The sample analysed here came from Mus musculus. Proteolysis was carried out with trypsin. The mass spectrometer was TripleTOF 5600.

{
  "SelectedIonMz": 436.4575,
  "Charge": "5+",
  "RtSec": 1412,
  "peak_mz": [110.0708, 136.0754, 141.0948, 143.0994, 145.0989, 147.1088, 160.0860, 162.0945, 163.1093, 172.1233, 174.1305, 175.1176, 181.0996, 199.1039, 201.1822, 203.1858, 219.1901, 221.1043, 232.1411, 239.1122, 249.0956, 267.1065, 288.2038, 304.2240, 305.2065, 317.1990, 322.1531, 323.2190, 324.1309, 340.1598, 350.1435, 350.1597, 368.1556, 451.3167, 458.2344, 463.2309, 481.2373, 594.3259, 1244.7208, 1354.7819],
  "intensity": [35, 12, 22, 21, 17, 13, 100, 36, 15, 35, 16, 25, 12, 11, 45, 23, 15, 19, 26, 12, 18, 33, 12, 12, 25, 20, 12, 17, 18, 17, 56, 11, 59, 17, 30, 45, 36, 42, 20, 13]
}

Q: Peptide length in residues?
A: 16 residues in total.

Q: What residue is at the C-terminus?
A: Residue: arginine (R).

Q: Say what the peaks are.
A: 175.1176 y1, 232.1411 y2, 458.2344 y4, 1244.7208 y8, 267.1065 b2, 368.1556 b3, 481.2373 b4, 594.3259 b5, 221.1043 y4-NH3(2+), 1354.7819 y9-H2O, 249.0956 b2-H2O, 350.1435 b3-H2O, 463.2309 b4-H2O, 239.1122 a2, 340.1598 a3, 110.0708 imm(H)

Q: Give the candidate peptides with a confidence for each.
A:
* [Acetyl]-SHTILLVQPTK[iTRAQ8plex]RPEGR - almost certain

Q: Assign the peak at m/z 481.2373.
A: At m/z 481.2373: b4, corresponding to the first 4 residues (SHTI), charge 1+.

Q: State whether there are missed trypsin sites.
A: After K11; 1 in total.

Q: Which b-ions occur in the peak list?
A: b2, b3, b4 and b5.